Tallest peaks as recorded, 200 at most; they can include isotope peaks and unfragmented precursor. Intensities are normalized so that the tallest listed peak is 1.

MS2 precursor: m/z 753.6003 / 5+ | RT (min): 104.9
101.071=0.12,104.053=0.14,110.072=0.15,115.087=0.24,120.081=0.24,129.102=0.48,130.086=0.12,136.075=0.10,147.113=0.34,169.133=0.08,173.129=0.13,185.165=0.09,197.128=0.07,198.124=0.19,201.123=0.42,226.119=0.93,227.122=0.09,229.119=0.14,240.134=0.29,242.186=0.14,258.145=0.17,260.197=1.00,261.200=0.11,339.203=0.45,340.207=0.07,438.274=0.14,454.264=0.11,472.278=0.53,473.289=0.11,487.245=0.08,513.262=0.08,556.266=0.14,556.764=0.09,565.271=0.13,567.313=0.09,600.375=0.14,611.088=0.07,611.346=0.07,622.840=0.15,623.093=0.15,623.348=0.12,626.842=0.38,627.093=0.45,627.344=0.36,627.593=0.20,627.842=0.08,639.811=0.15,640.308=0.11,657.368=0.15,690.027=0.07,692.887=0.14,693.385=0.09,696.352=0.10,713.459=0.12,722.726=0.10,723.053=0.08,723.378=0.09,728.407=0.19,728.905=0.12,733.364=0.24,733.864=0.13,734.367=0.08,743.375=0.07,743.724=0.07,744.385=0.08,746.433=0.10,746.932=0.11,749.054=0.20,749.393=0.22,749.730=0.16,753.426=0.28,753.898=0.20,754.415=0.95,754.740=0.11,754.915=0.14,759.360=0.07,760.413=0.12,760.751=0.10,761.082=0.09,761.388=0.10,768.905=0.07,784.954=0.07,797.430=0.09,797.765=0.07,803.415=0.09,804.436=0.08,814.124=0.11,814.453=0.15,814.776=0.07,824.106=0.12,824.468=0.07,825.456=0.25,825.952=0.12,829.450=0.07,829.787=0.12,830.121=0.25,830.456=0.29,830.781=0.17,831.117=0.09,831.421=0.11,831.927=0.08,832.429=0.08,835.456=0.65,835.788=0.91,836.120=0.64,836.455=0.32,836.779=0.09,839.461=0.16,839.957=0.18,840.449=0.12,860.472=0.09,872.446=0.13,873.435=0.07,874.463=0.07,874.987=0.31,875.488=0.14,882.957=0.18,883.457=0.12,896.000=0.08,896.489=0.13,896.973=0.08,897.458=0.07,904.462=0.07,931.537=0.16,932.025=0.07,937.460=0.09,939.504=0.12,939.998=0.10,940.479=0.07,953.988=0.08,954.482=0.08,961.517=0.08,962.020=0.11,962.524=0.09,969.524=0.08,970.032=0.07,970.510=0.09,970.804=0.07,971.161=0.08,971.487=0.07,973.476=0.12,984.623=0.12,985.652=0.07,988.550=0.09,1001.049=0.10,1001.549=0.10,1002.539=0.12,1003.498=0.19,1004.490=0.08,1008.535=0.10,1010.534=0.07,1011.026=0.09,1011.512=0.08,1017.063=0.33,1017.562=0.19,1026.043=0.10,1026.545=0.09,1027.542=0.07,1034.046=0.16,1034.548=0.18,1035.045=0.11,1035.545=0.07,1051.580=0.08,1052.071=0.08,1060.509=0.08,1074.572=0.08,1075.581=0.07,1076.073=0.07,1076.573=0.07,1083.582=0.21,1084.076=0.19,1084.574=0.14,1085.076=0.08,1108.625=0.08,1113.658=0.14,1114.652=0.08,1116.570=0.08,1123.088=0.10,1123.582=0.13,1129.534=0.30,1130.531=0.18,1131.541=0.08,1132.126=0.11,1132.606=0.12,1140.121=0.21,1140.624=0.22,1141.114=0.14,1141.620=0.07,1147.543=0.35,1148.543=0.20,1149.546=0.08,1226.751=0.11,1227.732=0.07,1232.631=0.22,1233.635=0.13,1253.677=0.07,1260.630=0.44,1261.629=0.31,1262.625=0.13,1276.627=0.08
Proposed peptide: GSIMLDREASSLPQLVEM[+15.9949]IADHQIETGLLKPDLK
Certainty: near certain
PTMs: oxidation on M18; Formula: C163H275N43O54S2; Calculated mass: 3762.9536 Da; Mass error: +3.1 ppm; Cleavages seen: 20 of 33; Protein: Electrogenic sodium bicarbonate cotransporter 1 (Slc4a4, O88343); Species: Mus musculus; Observed mass: 3762.965 Da; Stretches of unproven order: G1-I3, M4-A9, P13-Q14, A20-D21, H22-Q23, T26-L28, P31-D32
Interpreted peaks: 101.071 is imm Q, 104.053 is imm M, 110.072 is imm H, 129.102 is y1-H2O, 130.086 is y1-NH3, 147.113 is y1, 240.134 is b3-H2O, 242.186 is y2-H2O, 258.145 is b3, 260.197 is y2, 261.200 is y2+i, 339.203 is int LPQ, 340.207 is int LPQ+i, 438.274 is int PQLV, 454.264 is y4-H2O, 472.278 is y4, 487.245 is b9²⁺, 565.271 is b11-H2O²⁺, 567.313 is int PQLVE, 600.375 is y5, 713.459 is y6, 722.726 is y19³⁺, 743.375 is b14²⁺, 746.433 is y13²⁺, 746.932 is y13²⁺+i, 760.413 is y20³⁺, 760.751 is y20³⁺+i, 761.082 is y20³⁺+2i, 835.456 is y22³⁺, 835.788 is y22³⁺+i, 836.120 is y22³⁺+2i, 836.455 is y22³⁺+3i, 839.461 is y15²⁺, 839.957 is y15²⁺+i, 896.000 is y16²⁺, 969.524 is y17²⁺, 970.032 is y17²⁺+i, 973.476 is b9, 984.623 is y9, 1034.046 is y18²⁺, 1034.548 is y18²⁺+i, 1035.045 is y18²⁺+2i, 1035.545 is y18²⁺+3i, 1051.580 is y19-CH4SO²⁺, 1060.509 is b10, 1074.572 is y19-H2O²⁺, 1083.582 is y19²⁺, 1084.076 is y19²⁺+i, 1084.574 is y19²⁺+2i, 1085.076 is y19²⁺+3i, 1113.658 is y10, 1114.652 is y10+i, 1129.534 is b11-H2O, 1130.531 is b11-H2O+i, 1131.541 is b11-H2O+2i, 1140.121 is y20²⁺, 1140.624 is y20²⁺+i, 1147.543 is b11, 1148.543 is b11+i, 1149.546 is b11+2i, 1226.751 is y11, 1232.631 is a12, 1233.635 is a12+i, 1260.630 is b12, 1261.629 is b12+i, 1262.625 is b12+2i

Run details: Species: Mus musculus. The sample: strain: C57BL/10J; extract: SDS lysate, MED FASP LysC and trypsin digest. Protein digestion was performed with trypsin. Fragment spectra were generated by HCD and measured on Q Exactive HF.